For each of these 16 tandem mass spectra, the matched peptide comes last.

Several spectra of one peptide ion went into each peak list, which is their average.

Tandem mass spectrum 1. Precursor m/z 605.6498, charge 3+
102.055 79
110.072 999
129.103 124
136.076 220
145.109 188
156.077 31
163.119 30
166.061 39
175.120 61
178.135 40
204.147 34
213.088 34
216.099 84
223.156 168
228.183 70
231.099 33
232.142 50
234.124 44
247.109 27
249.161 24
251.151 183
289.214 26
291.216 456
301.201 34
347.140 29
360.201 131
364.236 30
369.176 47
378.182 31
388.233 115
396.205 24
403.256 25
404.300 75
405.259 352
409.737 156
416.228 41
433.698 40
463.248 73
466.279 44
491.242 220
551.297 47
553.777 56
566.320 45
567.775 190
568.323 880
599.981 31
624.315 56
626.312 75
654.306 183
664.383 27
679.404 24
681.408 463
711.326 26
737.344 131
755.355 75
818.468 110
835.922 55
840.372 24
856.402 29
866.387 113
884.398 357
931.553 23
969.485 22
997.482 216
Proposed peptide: [iTRAQ4plex]-SQMYTELHIYNK[iTRAQ4plex]
Probability correct: 0.99
Bonds covered: 11 of 11
Labelled peaks:
102.055 → E immonium
110.072 → H immonium
136.076 → Y immonium
145.109 → tag ion
204.147 → a1
213.088 → int(TE-H2O)
223.156 → int(LH-CO)
231.099 → int(TE)
232.142 → b1
251.151 → int(LH)
291.216 → y1
360.201 → b2
364.236 → int(LHI)
388.233 → y2-NH3
405.259 → y2
409.737 → y5^2
463.248 → a3
466.279 → y6^2
491.242 → b3
551.297 → y3-NH3
567.775 → b8^2
568.323 → y3
599.981 → parent-NH3^3
624.315 → b9^2
626.312 → a4
654.306 → b4
664.383 → y4-NH3
681.408 → y4
737.344 → b5-H2O
755.355 → b5
818.468 → y5
856.402 → a6
866.387 → b6-H2O
884.398 → b6
931.553 → y6
969.485 → a7
997.482 → b7

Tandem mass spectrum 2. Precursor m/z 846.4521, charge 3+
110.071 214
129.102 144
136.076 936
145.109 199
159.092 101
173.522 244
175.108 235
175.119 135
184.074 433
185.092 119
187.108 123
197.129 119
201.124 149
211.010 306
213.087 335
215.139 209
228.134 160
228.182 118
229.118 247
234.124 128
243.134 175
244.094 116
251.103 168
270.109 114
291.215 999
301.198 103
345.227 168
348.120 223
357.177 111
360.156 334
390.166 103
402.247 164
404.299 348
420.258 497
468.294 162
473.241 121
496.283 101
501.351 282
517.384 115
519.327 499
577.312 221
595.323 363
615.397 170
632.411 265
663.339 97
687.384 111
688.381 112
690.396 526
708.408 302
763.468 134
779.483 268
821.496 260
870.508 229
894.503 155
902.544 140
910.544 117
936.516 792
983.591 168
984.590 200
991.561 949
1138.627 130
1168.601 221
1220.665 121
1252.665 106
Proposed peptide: [iTRAQ4plex]-SIYSILDYSVNFPDFLVEK[iTRAQ4plex]
Probability correct: 0.99
Bonds covered: 14 of 18
Labelled peaks:
136.076 → Y immonium
145.109 → tag ion
185.092 → int(PD-CO)
187.108 → int(SV)
201.124 → int(SI)
213.087 → int(PD)
229.118 → int(LD)
251.103 → int(YS)
291.215 → y1
345.227 → b2
360.156 → int(FPD)
402.247 → y2-H2O
420.258 → y2
473.241 → int(PDFL)
496.283 → y7^2
519.327 → y3
577.312 → b4-H2O
595.323 → b4
632.411 → y4
690.396 → b5-H2O
708.408 → b5
779.483 → y5
821.496 → b6
894.503 → y6
936.516 → b7
991.561 → y7
1138.627 → y8
1168.601 → b9-H2O
1252.665 → y9

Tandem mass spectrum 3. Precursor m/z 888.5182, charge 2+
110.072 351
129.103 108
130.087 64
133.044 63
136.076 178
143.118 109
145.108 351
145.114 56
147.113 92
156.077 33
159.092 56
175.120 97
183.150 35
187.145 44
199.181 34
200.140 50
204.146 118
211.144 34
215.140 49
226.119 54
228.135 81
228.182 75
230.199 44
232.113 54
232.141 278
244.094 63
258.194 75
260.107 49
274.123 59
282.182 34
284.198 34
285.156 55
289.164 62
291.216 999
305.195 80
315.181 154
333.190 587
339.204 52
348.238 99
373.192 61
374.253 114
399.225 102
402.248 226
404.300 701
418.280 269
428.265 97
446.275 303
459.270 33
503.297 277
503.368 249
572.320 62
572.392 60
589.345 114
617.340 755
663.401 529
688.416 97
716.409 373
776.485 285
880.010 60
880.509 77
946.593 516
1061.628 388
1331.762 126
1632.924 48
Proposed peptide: [iTRAQ4plex]-STIGNVNGIIC[Carbamidomethyl]VLK[iTRAQ4plex]
Probability correct: 0.99
Bonds covered: 12 of 13
Labelled peaks:
133.044 → C(cam) immonium
145.108 → tag ion
187.145 → int(TI-CO)
204.146 → a1
215.140 → int(TI)
232.113 → int(C[Carbamidomethyl]V-CO)
232.141 → b1
260.107 → int(C[Carbamidomethyl]V)
274.123 → int(IC[Carbamidomethyl])
284.198 → int(GII)
285.156 → int(IGN)
291.216 → y1
305.195 → a2
315.181 → b2-H2O
333.190 → b2
373.192 → int(IC[Carbamidomethyl]V)
404.300 → y2
418.280 → a3
428.265 → b3-H2O
446.275 → b3
503.297 → b4
503.368 → y3
589.345 → a5
617.340 → b5
663.401 → y4
688.416 → a6
716.409 → b6
776.485 → y5
880.010 → parent-NH3^2
880.509 → parent-NH3^2 iso1
946.593 → y7

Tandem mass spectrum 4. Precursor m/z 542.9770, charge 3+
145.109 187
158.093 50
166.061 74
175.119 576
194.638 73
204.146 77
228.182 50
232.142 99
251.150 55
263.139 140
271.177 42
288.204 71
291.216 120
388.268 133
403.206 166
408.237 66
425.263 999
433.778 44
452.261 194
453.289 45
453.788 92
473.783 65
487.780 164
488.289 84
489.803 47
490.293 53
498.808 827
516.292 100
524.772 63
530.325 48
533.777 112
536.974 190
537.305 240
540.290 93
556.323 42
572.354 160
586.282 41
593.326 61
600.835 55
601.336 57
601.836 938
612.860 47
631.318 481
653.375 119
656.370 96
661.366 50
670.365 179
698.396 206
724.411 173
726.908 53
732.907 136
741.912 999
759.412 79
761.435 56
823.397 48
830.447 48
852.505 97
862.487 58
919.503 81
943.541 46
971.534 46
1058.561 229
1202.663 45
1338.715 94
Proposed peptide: [iTRAQ4plex]-SGNLDK[iTRAQ4plex]ALDHLR
Probability correct: 0.99
Bonds covered: 10 of 11
Labelled peaks:
145.109 → tag ion
158.093 → y1-NH3
175.119 → y1
204.146 → a1
232.142 → b1
251.150 → int(HL)
271.177 → y2-NH3
288.204 → y2
403.206 → b3
408.237 → y3-NH3
425.263 → y3
452.261 → b6^2
487.780 → b7^2
488.289 → a4
489.803 → y7-H2O^2
490.293 → y7-NH3^2
498.808 → y7^2
516.292 → b4
536.974 → parent-H2O^3
537.305 → parent-NH3^3
540.290 → y4
556.323 → y8^2
572.354 → int(LDK[iTRAQ4plex]A)
593.326 → b9-NH3^2
601.836 → b9^2
612.860 → y9^2
631.318 → b5
653.375 → y5
661.366 → b10-H2O^2
670.365 → b10^2
698.396 → y11^2
724.411 → y6
726.908 → b11^2
1202.663 → b9

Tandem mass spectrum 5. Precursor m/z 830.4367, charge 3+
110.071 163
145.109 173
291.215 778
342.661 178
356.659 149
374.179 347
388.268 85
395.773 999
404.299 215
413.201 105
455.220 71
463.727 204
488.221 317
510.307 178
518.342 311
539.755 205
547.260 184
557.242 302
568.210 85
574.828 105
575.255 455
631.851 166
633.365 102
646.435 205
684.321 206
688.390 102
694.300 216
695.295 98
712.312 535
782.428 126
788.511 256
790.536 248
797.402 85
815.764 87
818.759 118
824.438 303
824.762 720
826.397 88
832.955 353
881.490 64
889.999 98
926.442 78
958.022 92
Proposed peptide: [iTRAQ4plex]-NDNSHITSTLNENDK[iTRAQ4plex]NLK[iTRAQ4plex]
Probability correct: 0.99
Bonds covered: 14 of 17
Labelled peaks:
110.071 → H immonium
145.109 → tag ion
291.215 → y1
356.659 → b5^2
374.179 → b2
395.773 → y4^2
404.299 → y2
413.201 → b6^2
463.727 → b7^2
488.221 → b3
510.307 → y6^2
518.342 → y3
547.260 → a4
557.242 → b4-H2O
574.828 → y7^2
575.255 → b4
631.851 → y8^2
684.321 → a5
688.390 → y9^2
694.300 → b5-H2O
695.295 → b5-H2O iso1
712.312 → b5
782.428 → y11^2
790.536 → y4
824.438 → parent-H2O^3
824.762 → parent-NH3^3
832.955 → y12^2
926.442 → b7
958.022 → y14^2

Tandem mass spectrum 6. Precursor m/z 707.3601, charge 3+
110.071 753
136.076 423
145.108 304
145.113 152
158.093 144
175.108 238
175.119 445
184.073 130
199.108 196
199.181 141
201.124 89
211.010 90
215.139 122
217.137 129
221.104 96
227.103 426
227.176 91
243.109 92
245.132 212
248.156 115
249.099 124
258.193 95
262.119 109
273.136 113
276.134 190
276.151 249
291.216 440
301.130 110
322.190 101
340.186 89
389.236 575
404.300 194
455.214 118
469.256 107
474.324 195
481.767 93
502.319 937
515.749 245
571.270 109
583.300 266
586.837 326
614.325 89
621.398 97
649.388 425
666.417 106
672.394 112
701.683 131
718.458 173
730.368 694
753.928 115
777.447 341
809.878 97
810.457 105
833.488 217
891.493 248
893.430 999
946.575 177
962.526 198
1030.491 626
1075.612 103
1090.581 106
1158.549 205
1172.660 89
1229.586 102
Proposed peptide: [iTRAQ4plex]-MLIFQNAQHYFNFFR
Probability correct: 0.99
Bonds covered: 14 of 14
Labelled peaks:
110.071 → H immonium
136.076 → Y immonium
145.108 → tag ion
158.093 → y1-NH3
175.119 → y1
199.181 → int(LI-CO)
227.176 → int(LI)
243.109 → int(QN)
248.156 → a1
262.119 → int(FN)
273.136 → int(HY-CO)
276.134 → int(FQ)
276.151 → b1
301.130 → int(HY)
322.190 → y2
389.236 → b2
469.256 → y3
474.324 → a3
502.319 → b3
515.749 → y7^2
571.270 → y8-NH3^2
583.300 → y4
614.325 → b9^2
621.398 → a4
649.388 → b4
701.683 → parent-NH3^3
730.368 → y5
777.447 → b5
809.878 → y12^2
891.493 → b6
893.430 → y6
962.526 → b7
1030.491 → y7
1090.581 → b8
1158.549 → y8
1229.586 → y9

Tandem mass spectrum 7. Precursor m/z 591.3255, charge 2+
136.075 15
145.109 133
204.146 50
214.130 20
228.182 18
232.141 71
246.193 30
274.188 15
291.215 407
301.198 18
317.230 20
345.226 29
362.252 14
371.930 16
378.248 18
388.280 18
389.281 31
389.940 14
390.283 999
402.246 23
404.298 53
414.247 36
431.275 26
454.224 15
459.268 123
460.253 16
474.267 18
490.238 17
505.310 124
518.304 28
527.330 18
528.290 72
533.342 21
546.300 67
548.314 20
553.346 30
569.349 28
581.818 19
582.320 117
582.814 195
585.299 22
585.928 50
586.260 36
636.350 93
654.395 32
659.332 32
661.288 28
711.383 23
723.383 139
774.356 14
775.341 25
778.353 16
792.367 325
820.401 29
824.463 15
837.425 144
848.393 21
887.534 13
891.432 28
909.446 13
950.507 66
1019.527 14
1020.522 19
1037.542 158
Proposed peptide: [iTRAQ4plex]-SINSMDVK[iTRAQ4plex]
Probability correct: 0.99
Bonds covered: 7 of 7
Labelled peaks:
145.109 → tag ion
204.146 → a1
232.141 → b1
274.188 → y1-NH3
291.215 → y1
317.230 → a2
345.226 → b2
390.283 → y2
431.275 → a3
459.268 → b3
505.310 → y3
518.304 → a4
528.290 → b4-H2O
546.300 → b4
582.320 → parent-H2O^2
582.814 → parent-NH3^2
636.350 → y4
659.332 → b5-H2O
723.383 → y5
774.356 → b6-H2O
775.341 → b6-NH3
792.367 → b6
820.401 → y6-NH3
837.425 → y6
891.432 → b7
950.507 → y7

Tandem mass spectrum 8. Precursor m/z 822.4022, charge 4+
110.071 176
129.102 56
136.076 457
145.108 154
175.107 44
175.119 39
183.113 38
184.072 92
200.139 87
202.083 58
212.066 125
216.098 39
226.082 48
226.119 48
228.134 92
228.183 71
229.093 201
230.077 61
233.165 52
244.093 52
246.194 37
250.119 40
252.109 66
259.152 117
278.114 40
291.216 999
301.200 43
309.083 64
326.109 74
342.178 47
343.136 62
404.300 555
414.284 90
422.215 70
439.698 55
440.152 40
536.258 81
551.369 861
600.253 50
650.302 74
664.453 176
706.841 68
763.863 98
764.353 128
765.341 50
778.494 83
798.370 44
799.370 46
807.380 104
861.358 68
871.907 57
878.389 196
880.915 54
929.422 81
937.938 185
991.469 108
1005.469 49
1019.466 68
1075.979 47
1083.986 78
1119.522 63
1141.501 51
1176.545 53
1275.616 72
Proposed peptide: [iTRAQ4plex]-NYNNNNIQGVHNSFNYENNNNIFIK[iTRAQ4plex]
Probability correct: 0.99
Bonds covered: 21 of 24
Labelled peaks:
110.071 → H immonium
136.076 → Y immonium
145.108 → tag ion
184.072 → int(NS-H2O)
200.139 → int(NI-CO)
202.083 → int(NS)
216.098 → int(EN-CO)
226.082 → int(EN-H2O)
228.134 → int(NI)
229.093 → int(NN)
244.093 → int(EN)
250.119 → int(YN-CO)
252.109 → int(HN)
259.152 → b1
278.114 → int(YN)
291.216 → y1
342.178 → int(NNI)
343.136 → int(NNN)
404.300 → y2
422.215 → b2
536.258 → b3
551.369 → y3
650.302 → b4
664.453 → y4
706.841 → b11^2
763.863 → b12^2
764.353 → b12^2 iso1
778.494 → y5
798.370 → b13-H2O^2
807.380 → b13^2
861.358 → b6-NH3
871.907 → b14-H2O^2
878.389 → b6
880.915 → b14^2
929.422 → b15-NH3^2
937.938 → b15^2
991.469 → b7
1019.466 → b16^2
1083.986 → b17^2
1119.522 → b8
1176.545 → b9
1275.616 → b10

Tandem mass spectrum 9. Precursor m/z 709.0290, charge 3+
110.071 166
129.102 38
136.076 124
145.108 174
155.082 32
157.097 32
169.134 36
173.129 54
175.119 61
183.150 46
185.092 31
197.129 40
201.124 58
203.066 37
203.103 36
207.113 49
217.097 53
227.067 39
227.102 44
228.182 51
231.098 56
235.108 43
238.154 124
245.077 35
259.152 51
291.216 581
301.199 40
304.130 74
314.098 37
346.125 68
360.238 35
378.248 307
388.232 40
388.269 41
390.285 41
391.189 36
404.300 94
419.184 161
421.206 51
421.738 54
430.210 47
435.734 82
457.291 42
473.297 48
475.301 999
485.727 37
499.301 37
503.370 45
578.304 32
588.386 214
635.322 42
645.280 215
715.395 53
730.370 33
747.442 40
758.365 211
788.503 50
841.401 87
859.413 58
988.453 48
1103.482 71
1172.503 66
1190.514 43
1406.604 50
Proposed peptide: [iTRAQ4plex]-NC[Carbamidomethyl]PELTEDSFSILPSK[iTRAQ4plex]
Probability correct: 0.99
Bonds covered: 13 of 15
Labelled peaks:
145.108 → tag ion
157.097 → int(PS-CO)
173.129 → int(SI-CO)
185.092 → int(PS)
201.124 → int(SI)
203.066 → int(DS)
203.103 → int(TE-CO)
207.113 → int(SF-CO)
217.097 → int(SF-H2O)
227.067 → int(ED-H2O)
227.102 → int(PE)
231.098 → int(TE)
235.108 → int(SF)
238.154 → y3^2
245.077 → int(ED)
259.152 → b1
291.216 → y1
346.125 → int(TED)
360.238 → y2-H2O
378.248 → y2
391.189 → a2
419.184 → b2
457.291 → y3-H2O
475.301 → y3
588.386 → y4
645.280 → b4
730.370 → a5
758.365 → b5
788.503 → y6
841.401 → b6-H2O
859.413 → b6
988.453 → b7
1103.482 → b8
1172.503 → b9-H2O
1190.514 → b9
1406.604 → b11-H2O

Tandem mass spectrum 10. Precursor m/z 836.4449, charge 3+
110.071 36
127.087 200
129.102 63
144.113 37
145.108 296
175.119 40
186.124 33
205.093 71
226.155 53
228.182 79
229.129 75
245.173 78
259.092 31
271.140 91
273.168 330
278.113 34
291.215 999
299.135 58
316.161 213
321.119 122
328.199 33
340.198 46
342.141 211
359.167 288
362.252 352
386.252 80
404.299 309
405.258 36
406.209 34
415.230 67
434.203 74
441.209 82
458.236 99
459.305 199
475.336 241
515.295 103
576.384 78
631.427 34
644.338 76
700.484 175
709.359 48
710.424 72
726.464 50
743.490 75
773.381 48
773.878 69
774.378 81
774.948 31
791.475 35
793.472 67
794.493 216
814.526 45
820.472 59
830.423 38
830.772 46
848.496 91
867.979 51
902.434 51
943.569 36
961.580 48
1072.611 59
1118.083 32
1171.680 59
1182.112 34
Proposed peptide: [iTRAQ4plex]-QIEEEGEEGK[iTRAQ4plex]ELGSQTIAK[iTRAQ4plex]
Probability correct: 0.99
Bonds covered: 15 of 18
Labelled peaks:
145.108 → tag ion
245.173 → a1
259.092 → int(EE)
273.168 → b1
291.215 → y1
362.252 → y2
386.252 → b2
475.336 → y3
515.295 → b3
576.384 → y4
644.338 → b4
709.359 → b10^2
710.424 → y11^2
773.381 → b5
773.878 → b11^2
774.378 → b11^2 iso1
774.948 → y12^2
791.475 → y6
830.772 → parent-NH3^3
848.496 → y7
867.979 → y14^2
943.569 → y8-H2O
961.580 → y8
1072.611 → y9-H2O
1118.083 → y18^2

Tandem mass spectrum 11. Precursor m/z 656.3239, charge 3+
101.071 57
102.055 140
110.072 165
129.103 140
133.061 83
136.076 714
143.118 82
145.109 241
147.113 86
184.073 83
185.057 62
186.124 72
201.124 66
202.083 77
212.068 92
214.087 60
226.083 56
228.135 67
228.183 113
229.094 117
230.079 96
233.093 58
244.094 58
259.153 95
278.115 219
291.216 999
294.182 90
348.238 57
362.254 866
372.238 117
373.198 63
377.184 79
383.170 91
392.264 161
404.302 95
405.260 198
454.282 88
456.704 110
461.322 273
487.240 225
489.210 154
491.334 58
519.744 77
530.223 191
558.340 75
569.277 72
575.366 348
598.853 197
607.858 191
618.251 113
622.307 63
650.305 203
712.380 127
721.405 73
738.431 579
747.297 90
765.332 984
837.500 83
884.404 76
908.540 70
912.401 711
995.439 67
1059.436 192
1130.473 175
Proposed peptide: [iTRAQ4plex]-NNNYDFM[Oxidation]AVYNVAK[iTRAQ4plex]
Probability correct: 0.99
Bonds covered: 13 of 13
Labelled peaks:
136.076 → Y immonium
145.109 → tag ion
229.094 → int(NN)
259.153 → b1
278.115 → int(NY)
291.216 → y1
362.254 → y2
373.198 → b2
377.184 → int(VYN)
461.322 → y3
487.240 → b3
558.340 → y4-NH3
575.366 → y4
622.307 → a4
650.305 → b4
721.405 → y5-NH3
738.431 → y5
765.332 → b5
837.500 → y6
884.404 → a6
908.540 → y7
912.401 → b6
995.439 → b7-CH4SO
1059.436 → b7
1130.473 → b8

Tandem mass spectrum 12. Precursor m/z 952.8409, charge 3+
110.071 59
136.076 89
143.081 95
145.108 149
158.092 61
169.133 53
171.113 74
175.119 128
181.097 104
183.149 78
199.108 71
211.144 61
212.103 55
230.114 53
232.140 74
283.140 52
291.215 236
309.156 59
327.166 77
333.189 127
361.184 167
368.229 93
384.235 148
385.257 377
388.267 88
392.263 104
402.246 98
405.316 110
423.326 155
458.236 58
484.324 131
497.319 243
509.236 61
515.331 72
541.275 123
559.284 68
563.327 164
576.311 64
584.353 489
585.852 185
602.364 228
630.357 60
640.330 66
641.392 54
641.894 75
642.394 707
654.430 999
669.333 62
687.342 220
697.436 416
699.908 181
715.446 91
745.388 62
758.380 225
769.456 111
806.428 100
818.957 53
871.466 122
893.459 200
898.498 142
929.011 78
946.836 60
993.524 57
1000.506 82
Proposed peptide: [iTRAQ4plex]-SEPTQALELTEDDIK[iTRAQ4plex]EDGIVPLR
Probability correct: 0.99
Bonds covered: 17 of 22
Labelled peaks:
145.108 → tag ion
158.092 → y1-NH3
171.113 → int(GI)
175.119 → y1
181.097 → int(PT-H2O)
183.149 → int(PL-CO)
199.108 → int(PT)
211.144 → int(PL)
212.103 → int(TQ-H2O)
230.114 → int(TQ)
232.140 → b1
309.156 → int(PTQ-H2O)
327.166 → int(PTQ)
333.189 → a2
361.184 → b2
368.229 → y3-NH3
384.235 → int(K[iTRAQ4plex]E-H2O)
385.257 → y3
402.246 → int(K[iTRAQ4plex]E)
458.236 → b3
484.324 → y4
497.319 → int(IK[iTRAQ4plex]E-H2O)
515.331 → int(IK[iTRAQ4plex]E)
541.275 → b4-H2O
559.284 → b4
585.852 → y9^2
630.357 → int(DIK[iTRAQ4plex]E)
640.330 → int(PTQALE)
642.394 → y10^2
654.430 → y6
669.333 → b5-H2O
687.342 → b5
699.908 → y11^2
758.380 → b6
769.456 → y7
871.466 → b7
898.498 → y8
929.011 → y15^2
946.836 → parent-H2O^3
993.524 → y16^2
1000.506 → b8

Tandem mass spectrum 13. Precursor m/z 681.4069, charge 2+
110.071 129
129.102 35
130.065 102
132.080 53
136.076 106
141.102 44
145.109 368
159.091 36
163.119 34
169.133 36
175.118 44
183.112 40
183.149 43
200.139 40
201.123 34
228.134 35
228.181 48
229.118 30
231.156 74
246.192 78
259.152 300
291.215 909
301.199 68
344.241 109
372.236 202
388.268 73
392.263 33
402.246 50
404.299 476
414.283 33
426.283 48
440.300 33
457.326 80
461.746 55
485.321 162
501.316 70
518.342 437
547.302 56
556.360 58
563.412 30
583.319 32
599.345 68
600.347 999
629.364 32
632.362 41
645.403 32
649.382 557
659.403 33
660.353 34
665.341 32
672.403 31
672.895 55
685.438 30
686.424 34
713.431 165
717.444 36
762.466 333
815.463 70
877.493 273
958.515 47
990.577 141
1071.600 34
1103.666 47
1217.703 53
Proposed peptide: [iTRAQ4plex]-NILDIMNIK[iTRAQ4plex]
Probability correct: 0.99
Bonds covered: 8 of 8
Labelled peaks:
145.109 → tag ion
200.139 → int(NI-CO)
201.123 → int(LD-CO)
228.134 → int(NI)
229.118 → int(LD)
231.156 → a1
259.152 → b1
291.215 → y1
344.241 → a2
372.236 → b2
404.299 → y2
457.326 → a3
485.321 → b3
501.316 → y3-NH3
518.342 → y3
583.319 → b4-NH3
600.347 → b4
632.362 → y4-NH3
649.382 → y4
672.403 → parent-H2O^2
672.895 → parent-NH3^2
685.438 → a5
713.431 → b5
762.466 → y5
877.493 → y6
958.515 → b7
990.577 → y7
1071.600 → b8
1103.666 → y8

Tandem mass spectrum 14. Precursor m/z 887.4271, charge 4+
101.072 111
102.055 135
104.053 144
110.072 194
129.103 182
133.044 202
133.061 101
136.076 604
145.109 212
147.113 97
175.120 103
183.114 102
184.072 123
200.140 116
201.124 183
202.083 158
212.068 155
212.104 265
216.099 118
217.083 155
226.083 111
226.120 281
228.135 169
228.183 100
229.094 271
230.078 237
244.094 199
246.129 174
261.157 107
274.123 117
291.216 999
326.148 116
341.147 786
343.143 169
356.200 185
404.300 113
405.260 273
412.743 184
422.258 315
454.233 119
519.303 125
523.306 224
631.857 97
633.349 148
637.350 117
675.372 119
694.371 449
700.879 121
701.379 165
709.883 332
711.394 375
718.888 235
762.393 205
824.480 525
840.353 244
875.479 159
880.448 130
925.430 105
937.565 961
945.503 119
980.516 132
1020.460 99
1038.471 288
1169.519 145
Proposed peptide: [iTRAQ4plex]-QLSTHLLPNNSSPQDIC[Carbamidomethyl]ISEMNDNGNTMK[iTRAQ4plex]
Probability correct: 0.90
Bonds covered: 12 of 28
Labelled peaks:
101.072 → Q immonium
102.055 → E immonium
104.053 → M immonium
110.072 → H immonium
133.044 → C(cam) immonium
145.109 → tag ion
183.114 → int(LS-H2O)
184.072 → int(NS-H2O)
201.124 → int(LS)
202.083 → int(NS)
212.104 → int(PN)
216.099 → int(NT)
217.083 → int(SE)
226.120 → int(PQ)
229.094 → int(NN)
230.078 → int(ND)
244.094 → int(QD)
246.129 → int(IC[Carbamidomethyl]-CO)
274.123 → int(IC[Carbamidomethyl])
291.216 → y1
326.148 → int(STH)
341.147 → int(PQD)
356.200 → b5^2
412.743 → b6^2
422.258 → y2
454.233 → int(PQDI)
523.306 → y3
631.857 → b10^2
637.350 → y4
675.372 → b11^2
694.371 → y5
709.883 → b12-H2O^2
711.394 → b5
718.888 → b12^2
824.480 → b6
880.448 → b15-NH3^2
937.565 → b7
945.503 → b16^2
1020.460 → y8-NH3

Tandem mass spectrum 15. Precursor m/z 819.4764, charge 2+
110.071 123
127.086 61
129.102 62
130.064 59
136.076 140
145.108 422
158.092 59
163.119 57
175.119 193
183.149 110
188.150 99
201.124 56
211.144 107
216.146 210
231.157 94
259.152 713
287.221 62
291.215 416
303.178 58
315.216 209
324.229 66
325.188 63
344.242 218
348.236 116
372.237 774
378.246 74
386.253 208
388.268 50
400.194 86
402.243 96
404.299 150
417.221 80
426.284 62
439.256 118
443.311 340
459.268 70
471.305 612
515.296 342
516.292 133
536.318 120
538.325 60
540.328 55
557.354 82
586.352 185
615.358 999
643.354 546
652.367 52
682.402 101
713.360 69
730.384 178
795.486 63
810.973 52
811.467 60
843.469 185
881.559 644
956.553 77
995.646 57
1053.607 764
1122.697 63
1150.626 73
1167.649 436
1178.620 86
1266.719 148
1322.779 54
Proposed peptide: [iTRAQ4plex]-NLVNPIIDVVNQR
Probability correct: 0.99
Bonds covered: 12 of 12
Labelled peaks:
145.108 → tag ion
158.092 → y1-NH3
175.119 → y1
183.149 → int(PI-CO)
211.144 → int(PI)
231.157 → a1
259.152 → b1
303.178 → y2
324.229 → int(PII)
325.188 → int(NPI)
344.242 → a2
372.237 → b2
400.194 → y3-NH3
417.221 → y3
439.256 → int(PIID)
443.311 → a3
471.305 → b3
516.292 → y4
538.325 → int(PIIDV)
615.358 → y5
682.402 → b5
713.360 → y6-NH3
730.384 → y6
795.486 → b6
843.469 → y7
956.553 → y8
1053.607 → y9
1150.626 → y10-NH3
1167.649 → y10
1266.719 → y11

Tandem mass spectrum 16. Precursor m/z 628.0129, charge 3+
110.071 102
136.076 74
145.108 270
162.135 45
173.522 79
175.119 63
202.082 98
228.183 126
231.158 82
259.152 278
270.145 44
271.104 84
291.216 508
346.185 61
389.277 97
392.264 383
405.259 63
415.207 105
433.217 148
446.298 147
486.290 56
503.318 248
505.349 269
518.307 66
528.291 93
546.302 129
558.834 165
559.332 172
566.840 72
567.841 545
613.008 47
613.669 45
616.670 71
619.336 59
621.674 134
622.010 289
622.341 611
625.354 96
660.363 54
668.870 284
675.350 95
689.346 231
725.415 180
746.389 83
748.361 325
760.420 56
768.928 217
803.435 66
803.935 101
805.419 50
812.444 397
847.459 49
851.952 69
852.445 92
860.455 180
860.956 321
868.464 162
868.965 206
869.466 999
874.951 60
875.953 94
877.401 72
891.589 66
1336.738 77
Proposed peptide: [iTRAQ4plex]-NSSLSDENNK[iTRAQ4plex]LTK[iTRAQ4plex]
Probability correct: 0.99
Bonds covered: 12 of 12
Labelled peaks:
145.108 → tag ion
231.158 → a1
259.152 → b1
291.216 → y1
346.185 → b2
389.277 → y4^2
392.264 → y2
415.207 → b3-H2O
433.217 → b3
446.298 → y5^2
503.318 → y6^2
505.349 → y3
518.307 → a4
528.291 → b4-H2O
546.302 → b4
558.834 → y7-H2O^2
559.332 → y7-NH3^2
567.841 → y7^2
622.010 → parent-H2O^3
622.341 → parent-NH3^3
625.354 → y8^2
660.363 → y9-NH3^2
668.870 → y9^2
689.346 → b10^2
725.415 → y10^2
748.361 → b6
760.420 → y11-NH3^2
768.928 → y11^2
803.435 → y12-H2O^2
803.935 → y12-NH3^2
812.444 → y12^2
877.401 → b7
891.589 → y5
1336.738 → y9

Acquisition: The sample was prepared from Plasmodium falciparum. Fragmentation was done with HCD.